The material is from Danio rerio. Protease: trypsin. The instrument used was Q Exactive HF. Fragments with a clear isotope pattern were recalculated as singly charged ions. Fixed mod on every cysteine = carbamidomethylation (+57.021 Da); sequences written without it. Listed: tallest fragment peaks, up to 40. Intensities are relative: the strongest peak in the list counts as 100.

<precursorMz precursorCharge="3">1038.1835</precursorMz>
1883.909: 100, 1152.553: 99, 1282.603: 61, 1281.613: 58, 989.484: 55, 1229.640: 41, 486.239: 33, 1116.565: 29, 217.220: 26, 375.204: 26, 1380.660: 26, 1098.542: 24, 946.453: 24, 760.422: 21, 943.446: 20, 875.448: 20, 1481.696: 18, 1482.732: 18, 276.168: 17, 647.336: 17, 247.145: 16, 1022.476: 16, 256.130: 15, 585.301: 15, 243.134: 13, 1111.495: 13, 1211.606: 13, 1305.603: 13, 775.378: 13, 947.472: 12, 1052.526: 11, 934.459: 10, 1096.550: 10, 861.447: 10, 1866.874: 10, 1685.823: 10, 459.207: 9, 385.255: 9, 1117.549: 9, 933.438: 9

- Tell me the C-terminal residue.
  It is arginine (R).

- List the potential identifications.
  #1 SPATM[+15.9949]TILDIGIPTGFTVEYNDLEELTR (99%)

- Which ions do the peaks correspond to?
  1883.909,y16
1152.553,y9
1281.613,y10
989.484,y8
1229.640,b12
486.239,y8-H2O(2+)
1116.565,b11
1380.660,y11
1098.542,b11-H2O
946.453,b9
760.422,y6
875.448,y7
1481.696,y12
276.168,y2
647.336,y5
256.130,b3
243.134,int. LE
1866.874,y16-NH3
1685.823,y14
933.438,y16-H2O(2+)

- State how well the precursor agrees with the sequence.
  The m/z calculates to 1038.1847, so the error is -1.1 ppm.

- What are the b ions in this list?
  b3, b9, b11 and b12.